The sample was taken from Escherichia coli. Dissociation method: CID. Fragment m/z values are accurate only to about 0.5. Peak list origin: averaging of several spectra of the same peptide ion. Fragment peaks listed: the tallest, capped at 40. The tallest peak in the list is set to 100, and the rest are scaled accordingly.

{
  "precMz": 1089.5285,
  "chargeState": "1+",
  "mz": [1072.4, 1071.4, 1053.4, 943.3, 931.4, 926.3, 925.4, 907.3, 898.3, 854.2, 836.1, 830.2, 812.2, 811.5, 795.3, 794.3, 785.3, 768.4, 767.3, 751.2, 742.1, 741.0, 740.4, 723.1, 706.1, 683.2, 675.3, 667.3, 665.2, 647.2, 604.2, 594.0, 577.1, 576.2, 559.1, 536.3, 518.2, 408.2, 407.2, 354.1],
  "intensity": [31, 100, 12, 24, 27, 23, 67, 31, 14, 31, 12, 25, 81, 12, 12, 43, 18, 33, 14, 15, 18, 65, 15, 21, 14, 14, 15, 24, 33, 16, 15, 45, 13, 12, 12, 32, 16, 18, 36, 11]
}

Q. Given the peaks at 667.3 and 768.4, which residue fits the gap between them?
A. Taking the difference yields 101.1, in agreement with threonine (T), residue mass 101.0.

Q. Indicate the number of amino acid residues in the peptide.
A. A total of 9 residues.

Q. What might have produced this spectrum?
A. ASYTMEFLK
Posterior probability: 99%

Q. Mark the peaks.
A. y(3)+ at 407.2, y(4)-H2O+ at 518.2, y(4)+ at 536.3, b(6)-H2O+ at 665.2, y(5)+ at 667.3, b(6)+ at 683.2, y(6)+ at 768.4, b(7)-H2O+ at 812.2, b(7)+ at 830.2, b(8)-H2O+ at 925.4, b(8)-H2O+ isotope at 926.3, y(7)+ at 931.4, b(8)+ at 943.3, prec-H2O+ at 1071.4

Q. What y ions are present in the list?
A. y3, y4, y5, y6 and y7.

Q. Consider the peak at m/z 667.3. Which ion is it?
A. m/z 667.3, ion y(5)+, the last 5 residues (MEFLK), charge 1+.

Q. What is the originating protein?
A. Elongation factor G (fusA, P0A6M8), residues 678 to 686.